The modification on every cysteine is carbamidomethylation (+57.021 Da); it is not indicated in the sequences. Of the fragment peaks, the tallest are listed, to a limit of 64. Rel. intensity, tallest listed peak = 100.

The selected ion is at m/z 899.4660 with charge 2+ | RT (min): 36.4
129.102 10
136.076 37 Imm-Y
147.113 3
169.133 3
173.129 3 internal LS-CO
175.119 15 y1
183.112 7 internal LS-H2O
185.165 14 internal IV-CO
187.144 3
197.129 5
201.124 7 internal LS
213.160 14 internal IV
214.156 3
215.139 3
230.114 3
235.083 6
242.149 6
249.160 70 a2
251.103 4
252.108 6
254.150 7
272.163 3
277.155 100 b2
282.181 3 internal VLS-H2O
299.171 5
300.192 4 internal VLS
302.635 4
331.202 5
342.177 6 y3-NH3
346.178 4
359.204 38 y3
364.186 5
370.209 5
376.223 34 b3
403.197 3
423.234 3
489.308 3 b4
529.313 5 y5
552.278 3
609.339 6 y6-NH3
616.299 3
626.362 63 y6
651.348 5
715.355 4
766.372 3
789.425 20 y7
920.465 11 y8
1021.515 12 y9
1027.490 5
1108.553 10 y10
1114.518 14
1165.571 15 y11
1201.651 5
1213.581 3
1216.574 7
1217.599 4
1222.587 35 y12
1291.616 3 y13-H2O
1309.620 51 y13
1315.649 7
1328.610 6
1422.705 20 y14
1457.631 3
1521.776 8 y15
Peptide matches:
1) YIVLSGGSTMYPGLPSR - very high, 99%
Modified residues: none
Molecular formula: C81H128N20O24S
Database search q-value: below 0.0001
Protein: Actin protein 2 B (EmuJ_000801400, A0A068YDY9)
Residues: 302-318

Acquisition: Material from Echinococcus multilocularis was analysed. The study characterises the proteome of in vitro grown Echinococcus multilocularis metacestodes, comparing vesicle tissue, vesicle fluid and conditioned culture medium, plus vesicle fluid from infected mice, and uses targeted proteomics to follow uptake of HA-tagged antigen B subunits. Sample conditions: material: metacestode vesicle tissue; method: nanoLC C18, Q Exactive, data-dependent label-free. The peptides come from proteins digested with trypsin. The method of fragmentation was HCD.